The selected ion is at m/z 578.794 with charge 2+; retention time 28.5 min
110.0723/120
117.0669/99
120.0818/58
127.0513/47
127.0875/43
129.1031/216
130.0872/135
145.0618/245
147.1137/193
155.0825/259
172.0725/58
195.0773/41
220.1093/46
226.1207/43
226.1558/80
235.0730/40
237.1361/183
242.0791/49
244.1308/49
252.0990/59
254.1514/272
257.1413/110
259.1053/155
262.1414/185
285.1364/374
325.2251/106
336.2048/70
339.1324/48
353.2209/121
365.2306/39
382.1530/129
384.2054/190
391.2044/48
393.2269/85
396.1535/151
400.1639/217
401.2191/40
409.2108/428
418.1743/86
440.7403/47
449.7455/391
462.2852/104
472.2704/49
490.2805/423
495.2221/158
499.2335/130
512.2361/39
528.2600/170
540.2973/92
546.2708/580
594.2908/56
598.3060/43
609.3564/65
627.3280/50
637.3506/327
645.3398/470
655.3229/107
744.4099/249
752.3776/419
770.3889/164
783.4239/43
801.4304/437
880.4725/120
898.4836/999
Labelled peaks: 147.1137 = y1 +K; 262.1414 = y2 +D; 409.2108 = y3 +F; 546.2708 = y4 +H; 645.3398 = y5 +V; 744.4099 = y6 +V; 801.4304 = y7 +G; 401.2191 = y7++; 898.4836 = y8 +P; 449.7455 = y8++; 145.0618 = b2 +SG; 259.1053 = b3 +N; 129.1031 = y1-H2O; 130.0872 = y1-NH3; 244.1308 = y2-H2O; 391.2044 = y3-H2O; 528.2600 = y4-H2O; 627.3280 = y5-H2O; 783.4239 = y7-H2O; 880.4725 = y8-H2O; 440.7403 = y8-H2O++; 127.0513 = b2-H2O; 242.0791 = b3-NH3; 339.1324 = b4-NH3; 396.1535 = b5-NH3; 495.2221 = b6-NH3; 594.2908 = b7-NH3; 117.0669 = a2; 127.0875 = internal-PG-CO; 155.0825 = internal-PG; 172.0725 = internal-GN; 237.1361 = internal-VH; 254.1514 = internal-PGV; 257.1413 = internal-HF-CO; 285.1364 = internal-HF; 336.2048 = internal-VVH; 353.2209 = internal-PGVV; 384.2054 = internal-VHF; 393.2269 = internal-GVVH; 400.1639 = internal-HFD; 490.2805 = internal-PGVVH; 499.2335 = internal-VHFD; 637.3506 = internal-PGVVHF; 110.0723 = H immonium; 120.0818 = F immonium
Possible peptides: {"SGNPGVVHFDK": "confident"}
Modifications: none | Formula: C51H77N15O16 | Explained intensity: 84% | Bond coverage: 9 of 10 | Taxon: Homo sapiens | Measured neutral mass: 1155.573 Da | Residues the ladder does not order: S1-G2

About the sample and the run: The origin of the sample is Homo sapiens. These are HCD spectra.